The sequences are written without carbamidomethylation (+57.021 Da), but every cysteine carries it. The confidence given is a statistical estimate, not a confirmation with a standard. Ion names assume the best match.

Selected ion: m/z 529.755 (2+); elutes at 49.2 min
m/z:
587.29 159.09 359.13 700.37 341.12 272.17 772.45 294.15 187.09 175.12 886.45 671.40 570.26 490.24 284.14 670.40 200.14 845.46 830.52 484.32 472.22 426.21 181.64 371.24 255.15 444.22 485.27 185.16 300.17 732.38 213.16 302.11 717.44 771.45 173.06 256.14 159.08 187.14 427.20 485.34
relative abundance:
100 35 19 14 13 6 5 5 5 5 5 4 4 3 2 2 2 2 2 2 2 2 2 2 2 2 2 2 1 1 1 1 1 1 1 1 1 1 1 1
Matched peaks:
  175.12 y(1)
  490.24 y(3)
  587.29 y(4)
  294.15 y(4)²⁺
  700.37 y(5)
  886.45 y(6)
  173.06 b(2)
  359.13 b(3)
  472.22 b(4)
  570.26 y(4)-NH3
  341.12 b(3)-H2O
  444.22 a(4)
  256.14 internal PW-CO
  272.17 internal WL-CO
  284.14 internal PW
  300.17 internal WL
  302.11 internal DW
  159.09 W immonium
Best candidate: GDWLPWER
Confidence in the match: 99%
Modified residues: none | Explained intensity: 83% | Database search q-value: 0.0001 | Source protein: ER membrane protein complex subunit 4 (EMC4, P53073) | Order not fixed by the main ion series: G1-D2, W6-E7

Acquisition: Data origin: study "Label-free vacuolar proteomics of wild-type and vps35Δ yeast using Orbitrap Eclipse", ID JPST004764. The specimen is from Saccharomyces cerevisiae. Protease: trypsin. The peptide ions were fragmented by HCD; the mass spectrometer was Orbitrap Eclipse.